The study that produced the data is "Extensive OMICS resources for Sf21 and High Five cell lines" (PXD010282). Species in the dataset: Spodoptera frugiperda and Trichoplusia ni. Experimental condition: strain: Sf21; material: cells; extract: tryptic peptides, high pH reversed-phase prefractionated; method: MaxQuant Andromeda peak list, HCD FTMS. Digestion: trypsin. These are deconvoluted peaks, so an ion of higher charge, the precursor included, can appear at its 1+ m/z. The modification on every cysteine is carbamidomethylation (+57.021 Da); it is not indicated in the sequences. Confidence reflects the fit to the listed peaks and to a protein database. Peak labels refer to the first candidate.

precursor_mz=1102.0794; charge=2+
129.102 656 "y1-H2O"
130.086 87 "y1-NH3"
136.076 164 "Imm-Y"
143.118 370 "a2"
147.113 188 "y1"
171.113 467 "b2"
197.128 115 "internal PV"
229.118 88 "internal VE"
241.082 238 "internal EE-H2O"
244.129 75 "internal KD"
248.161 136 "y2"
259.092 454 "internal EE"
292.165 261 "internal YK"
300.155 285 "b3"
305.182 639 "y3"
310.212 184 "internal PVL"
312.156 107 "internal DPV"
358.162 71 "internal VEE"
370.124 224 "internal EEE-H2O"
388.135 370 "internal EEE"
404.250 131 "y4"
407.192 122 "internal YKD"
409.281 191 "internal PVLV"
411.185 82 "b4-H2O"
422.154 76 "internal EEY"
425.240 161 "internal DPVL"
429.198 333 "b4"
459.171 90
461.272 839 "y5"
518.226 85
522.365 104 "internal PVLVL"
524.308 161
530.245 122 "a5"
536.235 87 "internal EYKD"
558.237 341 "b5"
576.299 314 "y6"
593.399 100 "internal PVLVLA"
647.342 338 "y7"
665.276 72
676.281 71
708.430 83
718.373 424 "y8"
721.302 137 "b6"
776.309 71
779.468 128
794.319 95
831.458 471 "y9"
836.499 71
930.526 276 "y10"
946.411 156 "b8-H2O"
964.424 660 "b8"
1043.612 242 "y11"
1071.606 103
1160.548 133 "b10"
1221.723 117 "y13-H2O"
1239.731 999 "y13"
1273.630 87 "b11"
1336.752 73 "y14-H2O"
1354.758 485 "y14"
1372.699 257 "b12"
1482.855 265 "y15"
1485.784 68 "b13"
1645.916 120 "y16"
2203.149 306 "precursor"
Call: AVEEEYKDPVLVLAADGVGTK - 0.99
Elemental formula: C98H159N23O34
Calculated mass: 2202.1420 Da
Precursor mass error: +1.0 ppm
Measured neutral mass: 2202.144 Da
Order taken from the database: A1-V2, P9-V10